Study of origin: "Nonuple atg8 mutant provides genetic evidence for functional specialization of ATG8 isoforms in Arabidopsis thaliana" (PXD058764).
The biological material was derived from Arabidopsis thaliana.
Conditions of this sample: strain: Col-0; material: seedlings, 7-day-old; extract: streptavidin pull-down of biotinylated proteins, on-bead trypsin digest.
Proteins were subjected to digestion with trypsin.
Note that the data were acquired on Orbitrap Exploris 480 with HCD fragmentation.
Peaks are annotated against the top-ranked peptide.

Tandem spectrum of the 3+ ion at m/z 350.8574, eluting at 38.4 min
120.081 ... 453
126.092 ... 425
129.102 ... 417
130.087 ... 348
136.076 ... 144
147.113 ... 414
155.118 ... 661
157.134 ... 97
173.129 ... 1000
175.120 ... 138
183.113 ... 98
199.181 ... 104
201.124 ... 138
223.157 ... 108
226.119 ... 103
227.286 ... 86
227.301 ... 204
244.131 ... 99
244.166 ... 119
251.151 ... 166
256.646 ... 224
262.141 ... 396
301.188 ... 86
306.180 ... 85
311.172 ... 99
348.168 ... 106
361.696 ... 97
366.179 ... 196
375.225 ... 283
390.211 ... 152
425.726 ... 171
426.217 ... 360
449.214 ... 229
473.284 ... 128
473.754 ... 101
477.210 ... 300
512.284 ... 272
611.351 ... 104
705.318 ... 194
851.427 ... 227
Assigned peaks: y(1)-H2O at 129.10; y(1)-NH3 at 130.09; y(1) at 147.11; a(2) at 173.13; b(2)-H2O at 183.11; b(2) at 201.12; internal-HL-CO at 223.16; y(2)-H2O at 244.13; internal-HL at 251.15; y(4)(2+) at 256.65; y(2) at 262.14; a(3) at 301.19; y(5)(2+) at 306.18; b(3)-H2O at 311.17; internal-E(-18.01)VH at 348.17; y(6)(2+) at 361.70; internal-HLD at 366.18; y(3) at 375.23; y(7)(2+) at 425.73; y(8)-NH3(2+) at 473.75; y(4) at 512.28; y(5) at 611.35
Likeliest peptide: SLQE(-18.01)VHLDK
Estimated confidence: very likely
Lower-ranked matches: S(-18.01)LQEVHLDK [long shot]
Too few site-determining ions to place the modification firmly.
PTMs: dehydration on E4
Formula: C46H75N13O15
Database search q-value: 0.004